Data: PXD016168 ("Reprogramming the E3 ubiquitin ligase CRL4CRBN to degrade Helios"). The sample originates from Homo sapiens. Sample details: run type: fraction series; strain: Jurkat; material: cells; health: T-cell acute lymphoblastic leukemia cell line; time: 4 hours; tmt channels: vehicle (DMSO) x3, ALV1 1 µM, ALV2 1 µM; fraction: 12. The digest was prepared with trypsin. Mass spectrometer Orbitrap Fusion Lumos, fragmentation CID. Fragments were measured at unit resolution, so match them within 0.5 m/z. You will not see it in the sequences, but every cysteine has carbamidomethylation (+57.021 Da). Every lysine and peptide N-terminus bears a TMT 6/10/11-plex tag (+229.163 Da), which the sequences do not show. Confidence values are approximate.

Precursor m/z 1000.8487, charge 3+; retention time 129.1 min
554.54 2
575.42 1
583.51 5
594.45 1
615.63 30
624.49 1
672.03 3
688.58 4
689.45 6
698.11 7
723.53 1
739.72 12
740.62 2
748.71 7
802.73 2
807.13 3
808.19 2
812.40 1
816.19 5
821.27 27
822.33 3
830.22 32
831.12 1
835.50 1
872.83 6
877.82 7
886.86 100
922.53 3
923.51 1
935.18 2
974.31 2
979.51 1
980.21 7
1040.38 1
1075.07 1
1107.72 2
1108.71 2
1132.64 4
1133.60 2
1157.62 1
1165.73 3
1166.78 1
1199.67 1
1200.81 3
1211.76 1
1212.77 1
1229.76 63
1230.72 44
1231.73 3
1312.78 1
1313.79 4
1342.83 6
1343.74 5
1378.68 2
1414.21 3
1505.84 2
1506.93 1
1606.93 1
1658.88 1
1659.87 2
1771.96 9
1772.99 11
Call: QVHEVGLDGTETYLPPLSM[Oxidation]SQNLAR
Posterior probability: 99%
Modifications: oxidation on M19
Molecular formula: C127[13C]4H211N34[15N]O43S
Intensity explained: 82%
Bonds covered: 11 of 24
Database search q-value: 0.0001
Organism: Homo sapiens
Order taken from the database: Q1-H3, E4-D8, G9-E11, P16-L17, Q21-R25
Ions assigned:
b8++ 554.54
b3 594.45
y11++ 615.63
y12++ 672.03
y6 688.58
b11++ 698.11
b12-H2O++ 739.72
b12++ 748.71
b13-H2O++ 821.27
b13++ 830.22
y7 835.50
b14++ 886.86
y8 922.53
y8 isotope 923.51
b15++ 935.18
b8 1107.72
b8 isotope 1108.71
y10 1132.64
y10 isotope 1133.60
b20++ 1200.81
y11 1229.76
y11 isotope 1230.72
y12 1342.83
y12 isotope 1343.74
y13 1505.84
y13 isotope 1506.93
y14 1606.93
b13 1658.88
b14 1771.96
b14 isotope 1772.99